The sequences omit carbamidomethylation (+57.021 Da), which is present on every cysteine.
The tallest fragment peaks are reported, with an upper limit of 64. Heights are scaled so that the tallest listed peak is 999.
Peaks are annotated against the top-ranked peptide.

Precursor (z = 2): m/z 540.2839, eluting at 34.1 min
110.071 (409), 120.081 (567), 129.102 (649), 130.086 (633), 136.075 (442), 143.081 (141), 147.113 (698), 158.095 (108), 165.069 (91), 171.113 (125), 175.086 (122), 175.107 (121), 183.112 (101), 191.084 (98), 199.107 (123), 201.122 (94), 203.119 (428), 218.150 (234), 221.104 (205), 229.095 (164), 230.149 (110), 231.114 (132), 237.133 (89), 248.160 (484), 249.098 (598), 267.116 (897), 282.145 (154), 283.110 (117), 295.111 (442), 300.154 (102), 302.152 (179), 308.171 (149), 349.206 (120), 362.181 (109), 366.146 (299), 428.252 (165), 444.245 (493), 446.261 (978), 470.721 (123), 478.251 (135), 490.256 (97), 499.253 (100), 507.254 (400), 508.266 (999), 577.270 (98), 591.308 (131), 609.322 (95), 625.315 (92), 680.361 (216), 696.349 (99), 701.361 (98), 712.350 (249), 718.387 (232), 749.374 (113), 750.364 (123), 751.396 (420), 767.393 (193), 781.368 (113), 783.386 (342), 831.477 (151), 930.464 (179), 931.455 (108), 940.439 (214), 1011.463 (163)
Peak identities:
| m/z | ion |
|---|---|
| 147.113 | y1 +K |
| 218.150 | y2 +A |
| 718.387 | y6 |
| 831.477 | y7 +I |
| 249.098 | b2 +[-17.0265]-QH |
| 362.181 | b3 +I |
| 577.270 | b5 +NT |
| 129.102 | y1-H2O |
| 130.086 | y1-NH3 |
| 201.122 | y2-NH3 |
| 701.361 | y6-NH3 |
| 221.104 | a2 |
| 110.071 | H immonium |
Likeliest peptide: [-17.0265]-QHINTWVAK
Estimated probability: 99%
Competing matches: n/a
Mods: cyclisation to pyroglutamate on the N-terminus | Elemental formula: C50H74N14O13 | Calculated monoisotopic mass: 1078.5560 Da | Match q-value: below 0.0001

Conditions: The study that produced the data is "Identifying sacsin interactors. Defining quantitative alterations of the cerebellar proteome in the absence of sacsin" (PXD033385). The study covers Homo sapiens and Mus musculus. Experimental condition: strain: C57BL/6; material: cerebellum; genotype: Sacs knockout; extract: whole tissue lysate (8 M urea); method: Orbitrap Exploris 480. Protein digestion was performed with trypsin. Fragmentation mode: HCD.